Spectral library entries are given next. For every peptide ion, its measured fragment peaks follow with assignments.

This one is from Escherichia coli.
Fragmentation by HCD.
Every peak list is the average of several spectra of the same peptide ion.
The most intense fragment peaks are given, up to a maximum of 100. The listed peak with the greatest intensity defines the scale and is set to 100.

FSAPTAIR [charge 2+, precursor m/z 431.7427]
120.010 4
120.081 100 immonium F
129.103 12
130.087 6
136.076 49
141.102 4 int. AP-CO
147.113 6
157.134 12 int. AI-CO
158.093 5 y_1-NH3
159.092 5
162.092 9
169.097 2 int. AP
171.113 7 int. PT-CO
175.119 26 y_1
181.097 6 int. PT-H2O
183.149 4
184.072 5
185.128 3 int. AI
197.128 3
199.108 4 int. PT
207.113 17 a_2
211.143 3
217.097 41 b_2-H2O
221.101 3
233.165 13
235.108 6 b_2
247.111 46
249.098 4
249.160 23
252.135 3
271.177 5 y_2-NH3
274.187 27
279.174 20 y_5²⁺
288.134 5 b_3-H2O
288.203 4 y_2
290.114 10
302.507 3
342.214 3 y_3-NH3
359.240 8 y_3
442.279 3 y_4-H2O
460.288 19 y_4
486.268 12
539.329 3 y_5-H2O
540.317 5 y_5-NH3
542.366 12
557.341 52 y_5
628.377 24 y_6
715.409 25 y_7
725.401 3
Estimated confidence: 99%

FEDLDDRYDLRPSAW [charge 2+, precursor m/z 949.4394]
101.071 3
104.053 2
105.490 20
105.546 18
105.602 5
110.072 6
120.081 12 immonium F
129.102 8
129.938 3
130.050 2
130.086 2
136.075 7 immonium Y
147.113 4
159.091 3 immonium W
167.081 3 int. PS-H2O
169.133 3
175.119 8
185.092 2 int. PS
186.087 18
188.070 2
197.128 4
200.138 2
201.123 3
205.096 4 y_1
212.102 14
228.134 2
230.129 4
231.113 7
237.347 6
237.377 2
237.472 5
238.118 2 int. PSA-H2O
248.140 11
249.122 5 a_2
253.165 2
256.129 3 int. PSA
276.134 7 y_2
277.118 5 b_2
289.160 2
297.189 2
299.171 4
325.187 5
392.143 7 b_3
440.213 6
447.230 9
460.217 13 y_4
543.323 3
582.301 36 y_9²⁺
583.293 5
599.290 3 y_5-NH3
616.319 4 y_5
639.814 42 y_10²⁺
660.828 2
697.325 4 y_11²⁺
706.337 2
719.833 19 b_11²⁺
729.403 100 y_6
730.416 26 y_6 iso1
753.869 35 y_12²⁺
780.371 5
803.368 5 b_13-NH3²⁺
811.383 19 y_13²⁺
812.378 21
833.389 5
836.394 6
843.394 3
844.426 4 y_7
847.390 6 b_14²⁺
856.398 23
891.388 4 b_7
892.407 2 b_7 iso1
900.421 2
908.933 6
928.429 3
931.926 4
935.453 5
940.437 10 precursor-H2O²⁺
940.933 19 precursor-NH3²⁺
999.455 7
1006.482 3
1007.497 7 y_8
1070.490 5
1086.486 6
1117.537 2
1120.528 5
1169.471 74 b_9
1184.532 7
1199.573 6
1235.561 7
1282.553 4 b_10
1299.565 12
1348.634 2
1376.619 4 y_11-NH3
1412.655 4
1421.629 8 b_11-NH3
1527.687 2
1559.730 6
1604.721 2 b_13-H2O
1605.711 3 b_13-NH3
1623.747 9
Estimated confidence: 99%

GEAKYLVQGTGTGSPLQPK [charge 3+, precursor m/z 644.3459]
101.071 33 immonium Q
110.072 11
114.092 10
120.081 11
129.102 65 y_1-H2O
130.087 12 y_1-NH3
131.081 9
132.066 6
134.994 10
136.076 35 immonium Y
141.066 18
143.118 6
147.113 25 y_1
158.092 6
175.119 23
178.053 81
180.048 6
186.090 6
187.072 17 b_2
187.108 7
200.139 26
210.026 91
210.046 8
212.022 18
216.432 29
221.031 9
228.135 12
231.150 9
234.227 6
235.144 9
240.135 7
244.165 37 y_2
249.163 6
259.145 20
262.056 36
264.054 16
269.125 20
277.155 13
280.068 24
282.065 9
285.134 6
287.137 25
288.203 8
289.446 7
303.410 11
303.450 14
326.130 7
326.852 6
372.223 6 y_3
414.052 7
415.057 8
415.767 6
416.053 12
421.180 8
490.025 7
515.244 6
520.241 7
530.626 11
557.279 11
568.963 38
569.625 11
573.245 8
582.360 15 y_5
585.782 10
604.323 9
604.802 7
618.304 7
623.302 8 b_13-NH3²⁺
626.328 17 y_13-H2O²⁺
627.305 10
634.820 6
635.317 100
639.323 10
662.351 25 b_6
674.387 14
693.367 15
726.416 28 y_7
734.882 10
739.422 8
761.413 23 b_7
789.409 18
821.419 13
838.447 11
884.474 21 y_9
892.456 17
904.432 51
946.489 13 b_9
982.482 21
983.498 30
1003.503 25
1006.531 7
1024.526 8 y_11-H2O
1042.537 9 y_11
1060.548 8
1129.212 7
1598.266 7
1793.977 6
Estimated confidence: 99%